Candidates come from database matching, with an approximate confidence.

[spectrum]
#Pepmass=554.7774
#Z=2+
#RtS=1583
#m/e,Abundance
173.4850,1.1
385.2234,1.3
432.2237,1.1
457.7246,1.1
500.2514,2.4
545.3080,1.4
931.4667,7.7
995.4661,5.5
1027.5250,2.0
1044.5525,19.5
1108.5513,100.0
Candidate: none found
Neutral mass: 1107.540 Da

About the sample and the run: The sample material stems from Homo sapiens. Sample conditions: run type: fraction series; strain: SK-N-MC expressing HLA-A*02:01; material: cells; health: Ewing sarcoma; treatment: untreated; extract: HLA class I peptides (bb7.2 immunoprecipitation); fraction: 5. Measurement was carried out with no protease digestion. The peptides were measured on Orbitrap Fusion.